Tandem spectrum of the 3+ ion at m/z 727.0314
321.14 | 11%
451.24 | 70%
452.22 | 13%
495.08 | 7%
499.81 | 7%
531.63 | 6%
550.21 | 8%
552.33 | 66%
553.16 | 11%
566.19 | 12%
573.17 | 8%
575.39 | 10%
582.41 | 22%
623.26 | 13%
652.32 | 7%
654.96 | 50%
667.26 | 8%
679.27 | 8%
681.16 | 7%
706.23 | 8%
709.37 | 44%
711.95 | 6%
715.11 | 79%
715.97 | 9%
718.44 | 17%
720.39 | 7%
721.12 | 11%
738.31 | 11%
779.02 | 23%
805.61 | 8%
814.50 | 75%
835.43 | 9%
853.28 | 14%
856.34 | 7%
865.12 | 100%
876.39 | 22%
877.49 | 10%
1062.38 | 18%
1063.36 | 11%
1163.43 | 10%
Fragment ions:
- y1, 451.24
- y1 isotope, 452.22
- b7 2+, 531.63
- y7-H2O 2+, 550.21
- y2, 552.33
- y2 isotope, 553.16
- b8-H2O 2+, 573.17
- b8 2+, 582.41
- y3, 623.26
- y8 2+, 652.32
- b9-H2O 2+, 654.96
- y4-H2O, 720.39
- y4, 738.31
- b11 2+, 779.02
- b12 2+, 814.50
- y5-H2O, 835.43
- y5, 853.28
- b13 2+, 865.12
- b6, 876.39
- b6 isotope, 877.49
- b7, 1062.38
- b7 isotope, 1063.36
- b8, 1163.43
Sequence: (+304.21)-NGVDGEWTYDDATK(+304.21) (very strong, 99%)
Monoisotopic mass: 2178.0726 Da; Share of listed intensity explained: 70%; Neutral mass: 2178.072 Da; Peptide ends: one end was not made by the enzyme; Order not shown by the fragments: N1-E6

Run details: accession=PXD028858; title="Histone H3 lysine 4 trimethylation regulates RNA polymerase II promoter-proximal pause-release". The biological material was derived from Mus musculus. Digestion of the proteins employed trypsin. These are CID spectra acquired on Orbitrap Fusion Lumos. Fragments were measured at unit resolution, so match them within 0.5 m/z.